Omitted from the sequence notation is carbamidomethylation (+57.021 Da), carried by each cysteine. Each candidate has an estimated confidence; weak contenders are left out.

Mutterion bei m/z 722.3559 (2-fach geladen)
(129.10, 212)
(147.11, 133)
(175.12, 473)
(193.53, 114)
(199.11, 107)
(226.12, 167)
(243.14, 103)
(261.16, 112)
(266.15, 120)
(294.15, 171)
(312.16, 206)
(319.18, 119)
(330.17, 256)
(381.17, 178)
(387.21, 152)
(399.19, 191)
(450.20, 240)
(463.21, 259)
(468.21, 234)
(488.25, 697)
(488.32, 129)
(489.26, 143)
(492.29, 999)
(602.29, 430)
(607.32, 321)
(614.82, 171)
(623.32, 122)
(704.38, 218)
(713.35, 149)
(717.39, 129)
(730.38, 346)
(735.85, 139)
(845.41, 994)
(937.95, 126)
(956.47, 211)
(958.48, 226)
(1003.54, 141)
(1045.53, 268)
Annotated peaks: 175.12 y1; 488.25 y4; 602.29 y5; 730.38 y6; 845.41 y7; 1045.53 y9; 623.32 y11^2+; 312.16 b3; 399.19 b4; 956.47 b9; 294.15 b3-18; 381.17 b4-18; 468.21 b5-18; 713.35 parent-18^2+
Leading candidate: [Gln->pyro-Glu]-QSLSSIDKNPSER, high, 99%
Molecular formula: C59H98N18O24; Theoretical neutral mass: 1442.7001 Da; Precursor error: -2.0 ppm; Matched intensity: 49%; From protein: Brefeldin A-inhibited guanine nucleotide-exchange protein 2 (ARFGEF2, Q9Y6D5); Measured neutral mass: 1442.697 Da; Residues the ladder does not order: Q1-S2, S5-I6, P10-E12

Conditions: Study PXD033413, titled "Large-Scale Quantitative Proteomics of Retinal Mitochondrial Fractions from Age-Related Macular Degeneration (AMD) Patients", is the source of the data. Species sampled: Homo sapiens. Sample details: material: retinal pigment epithelium, organelle-enriched fraction; clinical group: no AMD (Minnesota Grading System stage 1). Protein digestion was performed with trypsin. Instrument used: Orbitrap Fusion Lumos.